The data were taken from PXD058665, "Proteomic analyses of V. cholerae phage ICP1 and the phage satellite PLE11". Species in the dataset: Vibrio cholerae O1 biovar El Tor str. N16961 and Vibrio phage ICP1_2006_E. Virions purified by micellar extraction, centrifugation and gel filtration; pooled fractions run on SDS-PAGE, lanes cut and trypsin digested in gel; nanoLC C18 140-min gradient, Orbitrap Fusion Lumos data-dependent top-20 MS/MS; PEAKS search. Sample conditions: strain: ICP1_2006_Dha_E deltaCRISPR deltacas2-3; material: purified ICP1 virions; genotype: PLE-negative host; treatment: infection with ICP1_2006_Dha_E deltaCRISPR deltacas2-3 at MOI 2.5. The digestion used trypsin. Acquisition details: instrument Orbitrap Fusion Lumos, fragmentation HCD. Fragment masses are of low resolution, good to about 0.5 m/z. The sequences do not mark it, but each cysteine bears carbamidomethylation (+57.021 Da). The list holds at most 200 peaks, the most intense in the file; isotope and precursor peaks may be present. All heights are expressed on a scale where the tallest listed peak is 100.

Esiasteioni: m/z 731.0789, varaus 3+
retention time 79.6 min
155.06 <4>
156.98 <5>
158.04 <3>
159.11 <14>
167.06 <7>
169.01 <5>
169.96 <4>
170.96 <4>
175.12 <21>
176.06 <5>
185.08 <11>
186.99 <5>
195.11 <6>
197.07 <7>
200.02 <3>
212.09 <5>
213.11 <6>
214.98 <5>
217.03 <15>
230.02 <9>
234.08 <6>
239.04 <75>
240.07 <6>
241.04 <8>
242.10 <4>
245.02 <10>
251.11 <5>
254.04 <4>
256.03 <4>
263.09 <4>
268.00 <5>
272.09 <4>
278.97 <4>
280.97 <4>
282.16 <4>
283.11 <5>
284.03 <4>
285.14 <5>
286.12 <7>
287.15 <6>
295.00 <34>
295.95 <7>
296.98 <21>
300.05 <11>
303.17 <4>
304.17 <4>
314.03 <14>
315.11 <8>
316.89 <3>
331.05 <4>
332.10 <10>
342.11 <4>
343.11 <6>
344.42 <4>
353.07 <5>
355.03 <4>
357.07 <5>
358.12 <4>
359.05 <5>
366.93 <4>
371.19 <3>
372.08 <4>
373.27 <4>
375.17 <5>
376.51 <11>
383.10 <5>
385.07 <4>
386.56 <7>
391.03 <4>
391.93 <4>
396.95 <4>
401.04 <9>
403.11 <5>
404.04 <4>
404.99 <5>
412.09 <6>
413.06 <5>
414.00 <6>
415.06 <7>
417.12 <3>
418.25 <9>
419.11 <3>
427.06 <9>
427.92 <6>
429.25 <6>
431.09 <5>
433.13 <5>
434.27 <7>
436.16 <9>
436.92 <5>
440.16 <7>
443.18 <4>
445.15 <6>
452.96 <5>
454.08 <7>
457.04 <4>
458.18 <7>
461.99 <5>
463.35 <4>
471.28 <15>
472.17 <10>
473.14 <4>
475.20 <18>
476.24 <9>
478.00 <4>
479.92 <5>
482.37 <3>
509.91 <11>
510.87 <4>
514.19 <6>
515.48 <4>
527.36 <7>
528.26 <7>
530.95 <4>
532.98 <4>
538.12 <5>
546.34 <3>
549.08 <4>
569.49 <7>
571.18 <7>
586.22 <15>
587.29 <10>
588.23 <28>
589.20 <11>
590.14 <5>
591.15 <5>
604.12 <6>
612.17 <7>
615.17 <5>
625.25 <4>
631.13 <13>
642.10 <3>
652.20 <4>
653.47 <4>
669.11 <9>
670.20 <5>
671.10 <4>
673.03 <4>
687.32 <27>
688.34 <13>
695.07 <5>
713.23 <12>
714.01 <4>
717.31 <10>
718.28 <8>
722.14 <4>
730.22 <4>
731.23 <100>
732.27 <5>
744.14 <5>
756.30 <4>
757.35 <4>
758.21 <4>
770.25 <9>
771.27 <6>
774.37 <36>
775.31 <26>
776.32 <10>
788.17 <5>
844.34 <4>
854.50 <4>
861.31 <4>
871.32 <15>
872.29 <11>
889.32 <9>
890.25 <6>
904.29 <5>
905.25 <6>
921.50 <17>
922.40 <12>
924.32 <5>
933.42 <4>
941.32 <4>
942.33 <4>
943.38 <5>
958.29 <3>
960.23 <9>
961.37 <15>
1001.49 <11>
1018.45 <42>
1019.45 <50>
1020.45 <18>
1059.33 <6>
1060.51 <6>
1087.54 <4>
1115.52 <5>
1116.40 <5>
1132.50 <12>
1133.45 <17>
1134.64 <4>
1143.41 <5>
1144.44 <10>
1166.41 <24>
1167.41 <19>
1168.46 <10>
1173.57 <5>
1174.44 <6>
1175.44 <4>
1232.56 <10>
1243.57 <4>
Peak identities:
1018.45 → y9
774.37 → y7
588.23 → y5
687.32 → y6 or b7
175.12 → y1
475.20 → y4
921.50 → y8
586.22 → b6
871.32 → b9-H2O
471.28 → b5
1132.50 → y10
922.40 → y8 iso1
1001.49 → y9-NH3
589.20 → y5 iso1
509.91 → y9²⁺
230.02 → b2
889.32 → b9
458.18 → y4-NH3
286.12 → y2-NH3
890.25 → b9 iso1
1173.57 → b12
212.09 → b2-H2O
303.17 → y2
Best candidate: KTGAIN[Deamidated]TTTAVNPFSVLATKR
ID confidence: strong
Modified residues: deamidation on N6
Formula: C96H163N27O31
Intensity explained: 20%
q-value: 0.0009
From protein: Putative major head protein (ORF122, F1D1E5)
Location: 168-188